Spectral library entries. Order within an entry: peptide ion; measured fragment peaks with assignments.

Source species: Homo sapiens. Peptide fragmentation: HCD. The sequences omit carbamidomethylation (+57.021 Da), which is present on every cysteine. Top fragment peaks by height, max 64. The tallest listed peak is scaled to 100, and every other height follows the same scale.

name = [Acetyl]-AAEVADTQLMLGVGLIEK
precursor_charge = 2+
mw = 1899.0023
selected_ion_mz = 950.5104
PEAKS
Mz 129.103 Int 9 y1-H2O; Mz 130.087 Int 5 y1-NH3
Mz 143.118 Int 1; Mz 147.113 Int 10 y1
Mz 157.098 Int 1 a2; Mz 173.093 Int 2 internal-AE-CO
Mz 184.061 Int 2; Mz 185.093 Int 40 b2
Mz 199.182 Int 1 internal-LI-CO; Mz 201.088 Int 52 internal-AE
Mz 201.106 Int 3; Mz 201.124 Int 2 internal-EV-CO
Mz 215.141 Int 2 internal-IE-CO; Mz 222.124 Int 1
Mz 227.176 Int 1 internal-LI; Mz 229.117 Int 1 internal-EV
Mz 239.177 Int 1; Mz 240.135 Int 7
Mz 243.137 Int 1 internal-IE; Mz 254.150 Int 2
Mz 258.146 Int 26 y2-H2O; Mz 276.156 Int 21 y2
Mz 284.198 Int 5 internal-GLI; Mz 286.140 Int 8 a3
Mz 299.208 Int 2; Mz 300.156 Int 5 internal-AEV
Mz 314.135 Int 100 b3; Mz 327.205 Int 3 internal-LGVG
Mz 342.354 Int 1; Mz 351.169 Int 1
Mz 385.209 Int 8 a4; Mz 389.240 Int 22 y3
Mz 412.293 Int 2; Mz 413.204 Int 55 b4
Mz 440.287 Int 5; Mz 484.242 Int 15 b5
Mz 486.220 Int 3; Mz 502.326 Int 21 y4
Mz 515.245 Int 2; Mz 559.348 Int 43 y5
Mz 599.269 Int 2 b6; Mz 651.239 Int 1
Mz 658.418 Int 7 y6; Mz 660.301 Int 2
Mz 682.298 Int 4; Mz 700.315 Int 14 b7
Mz 715.437 Int 35 y7; Mz 810.363 Int 3 b8-H2O
Mz 828.385 Int 3; Mz 828.520 Int 17 y8
Mz 941.456 Int 16 b9; Mz 959.565 Int 13 y9
Mz 1052.757 Int 2; Mz 1072.659 Int 9
Mz 1301.755 Int 3 y12; Mz 1399.766 Int 2 y13-NH3
Mz 1820.954 Int 2
Est. probability: 0.99

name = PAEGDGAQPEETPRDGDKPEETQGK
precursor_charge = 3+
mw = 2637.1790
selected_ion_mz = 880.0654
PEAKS
Mz 129.102 Int 9 y1-H2O; Mz 141.102 Int 58 a2
Mz 169.097 Int 65 b2; Mz 201.086 Int 7 internal-AE
Mz 204.133 Int 15 y2; Mz 227.102 Int 8 internal-PE
Mz 284.087 Int 7; Mz 298.139 Int 37 b3
Mz 314.181 Int 7 y3-H2O; Mz 315.165 Int 11 y3-NH3
Mz 332.191 Int 8 y3; Mz 341.107 Int 9
Mz 355.159 Int 15 b4; Mz 356.144 Int 8 internal-PEE
Mz 412.145 Int 12; Mz 429.171 Int 7
Mz 433.239 Int 17 y4; Mz 470.186 Int 30 b5
Mz 558.212 Int 7; Mz 562.281 Int 10 y5
Mz 570.246 Int 9 a7; Mz 598.244 Int 8 b7
Mz 615.270 Int 7; Mz 708.291 Int 8 b8-H2O
Mz 726.301 Int 21 b8; Mz 779.877 Int 10
Mz 788.376 Int 27 y7; Mz 815.349 Int 10
Mz 822.376 Int 10; Mz 822.866 Int 7
Mz 831.381 Int 100; Mz 836.380 Int 7
Mz 837.419 Int 11; Mz 840.388 Int 15
Mz 855.378 Int 7; Mz 862.361 Int 7
Mz 863.397 Int 9; Mz 870.876 Int 7
Mz 874.055 Int 7 prec-H2O+++; Mz 874.390 Int 13 prec-NH3+++
Mz 892.893 Int 7; Mz 916.470 Int 29 y8
Mz 947.936 Int 12 y17-H2O++; Mz 956.942 Int 76 y17++
Mz 997.418 Int 15; Mz 1011.966 Int 9 y18-H2O++
Mz 1012.461 Int 17 y18-NH3++; Mz 1020.976 Int 15 y18++
Mz 1056.487 Int 9 y19++; Mz 1078.446 Int 9
Mz 1085.003 Int 34 y20++; Mz 1088.520 Int 12 y10
Mz 1125.507 Int 12; Mz 1134.004 Int 7 y21-NH3++
Mz 1142.505 Int 7 y21++; Mz 1171.026 Int 27 y22++
Mz 1218.035 Int 11 b23++; Mz 1226.551 Int 10 y23-H2O++
Mz 1235.547 Int 29 y23++; Mz 1253.533 Int 10
Mz 1262.562 Int 12 y24-NH3++; Mz 1271.063 Int 30 y24++
Mz 1456.691 Int 7 y13; Mz 1912.859 Int 9
Est. probability: 0.99

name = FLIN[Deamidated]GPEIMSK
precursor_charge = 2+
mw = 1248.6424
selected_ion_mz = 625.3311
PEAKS
Mz 101.071 Int 13; Mz 102.056 Int 5 imm E
Mz 104.054 Int 4 imm M; Mz 110.072 Int 15
Mz 120.081 Int 100 imm F; Mz 129.102 Int 23 y1-H2O
Mz 130.087 Int 5 y1-NH3; Mz 136.076 Int 44
Mz 143.118 Int 4; Mz 147.113 Int 11 y1
Mz 155.082 Int 5 internal-GP; Mz 159.092 Int 7
Mz 171.113 Int 5; Mz 173.129 Int 6
Mz 175.119 Int 11; Mz 183.150 Int 4
Mz 185.165 Int 4; Mz 199.181 Int 7
Mz 201.123 Int 5 internal-IN[Deamidated]-CO; Mz 207.114 Int 6
Mz 210.025 Int 8; Mz 215.139 Int 4
Mz 217.134 Int 7; Mz 226.118 Int 6
Mz 229.119 Int 4 internal-IN[Deamidated]; Mz 233.165 Int 85 a2
Mz 234.145 Int 7 y2; Mz 235.109 Int 4
Mz 245.130 Int 5 internal-IM; Mz 261.160 Int 51 b2
Mz 350.627 Int 6; Mz 365.186 Int 10 y3
Mz 399.152 Int 5 internal-N[Deamidated]GPE; Mz 426.750 Int 9
Mz 478.272 Int 6 y4; Mz 484.240 Int 5
Mz 495.252 Int 4 y9++; Mz 512.236 Int 10
Mz 555.276 Int 5; Mz 604.306 Int 6
Mz 607.308 Int 4 y5; Mz 612.373 Int 4
Mz 643.275 Int 5; Mz 700.246 Int 20
Mz 701.434 Int 8; Mz 704.365 Int 13 y6
Mz 717.393 Int 9; Mz 725.384 Int 9
Mz 740.436 Int 8; Mz 755.445 Int 8
Mz 761.386 Int 30 y7; Mz 801.293 Int 4
Mz 810.438 Int 8; Mz 852.497 Int 12
Mz 858.395 Int 7 y8-H2O; Mz 872.449 Int 6
Mz 876.413 Int 71 y8; Mz 903.477 Int 4
Mz 917.510 Int 8; Mz 926.548 Int 7
Mz 963.470 Int 7; Mz 969.500 Int 7
Mz 971.489 Int 6 y9-H2O; Mz 989.497 Int 46 y9
Est. probability: 0.99